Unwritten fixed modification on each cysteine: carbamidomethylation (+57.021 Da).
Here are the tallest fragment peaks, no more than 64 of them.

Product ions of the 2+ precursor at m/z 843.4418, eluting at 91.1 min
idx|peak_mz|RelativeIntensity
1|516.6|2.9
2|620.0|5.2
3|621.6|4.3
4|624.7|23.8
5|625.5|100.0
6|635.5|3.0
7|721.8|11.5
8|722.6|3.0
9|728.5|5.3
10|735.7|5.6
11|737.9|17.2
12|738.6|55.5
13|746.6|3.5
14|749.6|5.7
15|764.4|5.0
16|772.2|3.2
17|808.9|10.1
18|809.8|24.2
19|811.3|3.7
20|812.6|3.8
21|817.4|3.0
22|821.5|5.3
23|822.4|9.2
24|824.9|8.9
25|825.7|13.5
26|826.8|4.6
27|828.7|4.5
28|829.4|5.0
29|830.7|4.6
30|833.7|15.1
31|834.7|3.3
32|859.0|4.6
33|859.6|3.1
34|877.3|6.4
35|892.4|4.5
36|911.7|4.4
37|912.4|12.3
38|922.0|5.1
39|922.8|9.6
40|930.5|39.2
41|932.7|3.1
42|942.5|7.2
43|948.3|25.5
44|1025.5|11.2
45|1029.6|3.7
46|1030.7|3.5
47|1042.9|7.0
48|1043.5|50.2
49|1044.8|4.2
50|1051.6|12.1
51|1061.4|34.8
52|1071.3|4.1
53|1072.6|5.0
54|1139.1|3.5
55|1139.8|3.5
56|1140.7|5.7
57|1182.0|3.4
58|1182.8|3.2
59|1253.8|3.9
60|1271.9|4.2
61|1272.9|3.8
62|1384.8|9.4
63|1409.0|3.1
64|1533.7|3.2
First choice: TSISDMELALPDFLK[Label:13C(6)], 99%
Modified residues: a heavy SILAC label on K15
Molecular formula: C69[13C]6H122N16O25S
Monoisotopic mass: 1684.8689 Da
Matched intensity: 58%
Backbone bonds with an ion: 8 of 14
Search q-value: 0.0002
Order not fixed by the main ion series: T1-S2, S4-M6, P11-L14
Ion assignments: 625.5 (y5) | 738.6 (y6) | 809.8 (y7) | 922.8 (y8) | 1051.6 (y9) | 1384.8 (y12) | 749.6 (y13²⁺) | 635.5 (b6) | 764.4 (b7) | 877.3 (b8) | 948.3 (b9) | 1061.4 (b10) | 1533.7 (b14) | 859.6 (b8-H2O) | 930.5 (b9-H2O) | 1043.5 (b10-H2O) | 1140.7 (b11-H2O)

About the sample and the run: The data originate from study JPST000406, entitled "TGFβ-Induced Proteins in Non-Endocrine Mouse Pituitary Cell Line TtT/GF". Organism(s): Mus musculus. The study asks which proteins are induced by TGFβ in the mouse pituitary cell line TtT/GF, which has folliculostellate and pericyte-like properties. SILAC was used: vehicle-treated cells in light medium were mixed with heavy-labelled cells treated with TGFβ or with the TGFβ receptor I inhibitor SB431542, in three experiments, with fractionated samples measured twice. Recorded for this sample: strain: TtT/GF; material: cultured cells; silac mix: vehicle (light) and TGFβ (heavy); fraction: fraction 2. Digestion enzyme: trypsin. Instrument for these spectra: LTQ Orbitrap. MS2 resolution: low (0.5 m/z tolerance).